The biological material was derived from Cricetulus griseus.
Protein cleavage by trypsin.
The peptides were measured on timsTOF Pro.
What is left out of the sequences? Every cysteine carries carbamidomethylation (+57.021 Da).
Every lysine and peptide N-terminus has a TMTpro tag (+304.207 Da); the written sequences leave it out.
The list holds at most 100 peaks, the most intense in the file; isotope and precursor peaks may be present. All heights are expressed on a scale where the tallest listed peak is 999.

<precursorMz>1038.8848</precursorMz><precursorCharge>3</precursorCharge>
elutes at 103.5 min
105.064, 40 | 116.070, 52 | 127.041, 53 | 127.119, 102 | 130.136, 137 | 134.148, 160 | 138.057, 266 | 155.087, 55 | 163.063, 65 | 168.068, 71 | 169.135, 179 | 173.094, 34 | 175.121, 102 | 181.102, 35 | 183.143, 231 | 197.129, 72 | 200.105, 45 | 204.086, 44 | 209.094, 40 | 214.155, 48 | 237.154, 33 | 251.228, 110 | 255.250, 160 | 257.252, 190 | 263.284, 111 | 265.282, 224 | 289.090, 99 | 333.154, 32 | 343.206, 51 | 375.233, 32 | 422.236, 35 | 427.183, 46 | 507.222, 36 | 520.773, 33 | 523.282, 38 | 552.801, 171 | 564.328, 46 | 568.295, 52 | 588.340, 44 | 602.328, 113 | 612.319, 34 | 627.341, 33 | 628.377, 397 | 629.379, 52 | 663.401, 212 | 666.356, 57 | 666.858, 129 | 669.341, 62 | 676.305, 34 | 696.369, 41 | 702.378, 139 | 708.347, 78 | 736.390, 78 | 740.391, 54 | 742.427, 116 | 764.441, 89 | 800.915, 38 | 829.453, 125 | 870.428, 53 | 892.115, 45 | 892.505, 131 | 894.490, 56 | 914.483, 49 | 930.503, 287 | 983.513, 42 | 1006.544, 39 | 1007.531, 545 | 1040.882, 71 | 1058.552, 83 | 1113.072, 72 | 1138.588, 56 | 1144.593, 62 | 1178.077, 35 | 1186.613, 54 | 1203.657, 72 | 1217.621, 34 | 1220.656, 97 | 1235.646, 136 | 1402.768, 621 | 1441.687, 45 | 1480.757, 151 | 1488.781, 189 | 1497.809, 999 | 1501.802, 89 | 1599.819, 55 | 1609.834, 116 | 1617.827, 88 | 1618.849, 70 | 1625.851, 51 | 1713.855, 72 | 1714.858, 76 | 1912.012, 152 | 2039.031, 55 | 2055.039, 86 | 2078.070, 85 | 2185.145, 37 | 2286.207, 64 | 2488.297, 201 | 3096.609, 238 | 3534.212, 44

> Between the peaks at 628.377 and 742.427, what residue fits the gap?
The peaks are 114.050 apart, matching asparagine (N) with residue mass 114.043.

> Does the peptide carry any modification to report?
Modifications to report: none.

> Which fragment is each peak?
tag reporter at 127.119, tag reporter at 130.136, tag reporter at 134.148, internal PV-CO at 169.135, y1 at 175.121, internal PV at 197.129, internal QA at 200.105, y3 at 375.233, y10-H2O++ at 520.773, b3 at 564.328, y6 at 628.377, y6 13C at 629.379, b4 at 663.401, y14-H2O++ at 740.391, y7 at 742.427, b5 at 764.441, y8 at 829.453, b6 at 892.505, y9 at 930.503, b7 at 1007.531, y10 at 1058.552, y11 at 1186.613, b9 at 1203.657, y23-H2O++ at 1217.621, b11 at 1402.768, y14-NH3 at 1480.757, y14 at 1497.809, b13-H2O at 1599.819, b13 at 1617.827, y15 at 1625.851, y18 at 1912.012, b18 at 2185.145, b19 at 2286.207

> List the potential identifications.
TGTVTQDPVQASQPLTQQTSNPGVSLR
Assignment confidence: near certain, 99%

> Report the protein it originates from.
Katanin p80 WD40 repeat-containing subunit B1 (Katnb1, A0A8C2LKX1), residues 308 to 334.

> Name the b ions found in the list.
b3, b4, b5, b6, b7, b9, b11, b13, b18 and b19.

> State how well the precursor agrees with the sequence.
The m/z calculates to 1038.8832, so the error is +1.5 ppm.

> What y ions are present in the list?
y1, y3, y6, y7, y8, y9, y10, y11, y14, y15 and y18.